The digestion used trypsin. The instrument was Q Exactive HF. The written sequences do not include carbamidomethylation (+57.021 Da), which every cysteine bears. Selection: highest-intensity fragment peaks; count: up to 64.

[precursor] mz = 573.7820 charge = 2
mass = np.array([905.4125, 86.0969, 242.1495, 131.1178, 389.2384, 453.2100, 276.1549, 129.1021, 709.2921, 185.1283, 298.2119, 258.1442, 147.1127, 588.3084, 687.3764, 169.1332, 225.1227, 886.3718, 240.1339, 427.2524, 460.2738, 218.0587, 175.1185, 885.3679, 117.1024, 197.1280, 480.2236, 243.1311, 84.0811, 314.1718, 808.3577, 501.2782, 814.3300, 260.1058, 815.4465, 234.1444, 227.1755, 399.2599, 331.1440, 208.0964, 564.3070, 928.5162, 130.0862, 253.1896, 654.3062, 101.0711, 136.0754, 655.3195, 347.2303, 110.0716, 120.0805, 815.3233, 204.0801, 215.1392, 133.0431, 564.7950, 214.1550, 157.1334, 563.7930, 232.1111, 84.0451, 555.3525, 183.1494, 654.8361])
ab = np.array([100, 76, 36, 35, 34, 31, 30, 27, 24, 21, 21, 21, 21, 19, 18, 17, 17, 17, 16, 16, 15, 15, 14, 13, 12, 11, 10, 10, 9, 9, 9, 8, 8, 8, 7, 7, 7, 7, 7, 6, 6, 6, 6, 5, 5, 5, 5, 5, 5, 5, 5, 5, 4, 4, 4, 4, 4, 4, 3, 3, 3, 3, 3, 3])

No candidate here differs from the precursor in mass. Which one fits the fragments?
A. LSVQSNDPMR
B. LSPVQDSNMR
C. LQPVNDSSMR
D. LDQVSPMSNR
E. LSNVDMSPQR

C
Looking at matched b and y ions, we get 1 for A, 1 for B, 7 for C, 1 for D and 1 for E.

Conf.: 0.99
Labelled peaks: 905.4125: y8, 86.0969: immonium L/I, 242.1495: b2, 453.2100: y8²⁺, 709.2921: y6, 225.1227: b2-NH3, 175.1185: y1, 480.2236: y4, 808.3577: y7, 101.0711: immonium Q, 214.1550: a2, 84.0451: immonium Q-NH3